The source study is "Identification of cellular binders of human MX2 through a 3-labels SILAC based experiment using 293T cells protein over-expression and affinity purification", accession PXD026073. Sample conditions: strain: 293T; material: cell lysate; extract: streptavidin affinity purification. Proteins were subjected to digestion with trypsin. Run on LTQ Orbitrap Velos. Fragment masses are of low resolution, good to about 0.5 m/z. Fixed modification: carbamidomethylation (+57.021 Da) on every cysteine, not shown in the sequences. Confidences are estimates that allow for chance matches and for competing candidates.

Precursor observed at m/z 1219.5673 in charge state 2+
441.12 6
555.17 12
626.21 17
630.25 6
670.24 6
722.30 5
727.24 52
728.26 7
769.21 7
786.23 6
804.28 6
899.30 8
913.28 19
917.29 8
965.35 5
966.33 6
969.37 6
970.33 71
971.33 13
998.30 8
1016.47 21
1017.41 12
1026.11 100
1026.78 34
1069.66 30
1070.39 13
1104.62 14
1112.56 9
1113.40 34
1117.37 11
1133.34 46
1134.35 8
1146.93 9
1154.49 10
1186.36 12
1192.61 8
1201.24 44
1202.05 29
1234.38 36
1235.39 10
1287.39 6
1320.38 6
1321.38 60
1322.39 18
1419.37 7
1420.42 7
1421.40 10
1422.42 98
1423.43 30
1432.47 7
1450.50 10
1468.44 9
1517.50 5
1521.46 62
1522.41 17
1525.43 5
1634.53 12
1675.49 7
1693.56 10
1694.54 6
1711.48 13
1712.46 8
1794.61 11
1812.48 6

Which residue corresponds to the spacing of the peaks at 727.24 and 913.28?
A residue mass of 186.08, that of tryptophan (W), matches the observed gap of 186.04.

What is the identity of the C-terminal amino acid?
R, arginine.

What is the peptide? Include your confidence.
#1 LVSSPCCIVTSTYGWTANMER(+6.02)	0.99

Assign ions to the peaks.
y3 441.12
y4 555.17
y5 or b6-H2O 626.21
y6 727.24
y6 13C 728.26
b7-H2O 786.23
b7 804.28
b8-H2O 899.30
y7 913.28
b8 917.29
y8 970.33
y8 13C 971.33
b9-H2O 998.30
b9 1016.47
b9 13C 1017.41
y17 2+ 1026.11
y19 2+ 1113.40
b10 1117.37
y9 1133.34
y9 13C 1134.35
b11-H2O 1186.36
y10 1234.38
y10 13C 1235.39
b12-H2O 1287.39
y11 1321.38
y11 13C 1322.39
y12 1422.42
y12 13C 1423.43
b13-H2O 1450.50
b13 1468.44
y13 1521.46
y13 13C 1522.41
b14 1525.43
y14 1634.53
b15-H2O 1693.56
b15-H2O 13C 1694.54
b15 1711.48
b15 13C 1712.46
y15 or b16-H2O 1794.61
b16 1812.48

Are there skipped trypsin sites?
The peptide contains none.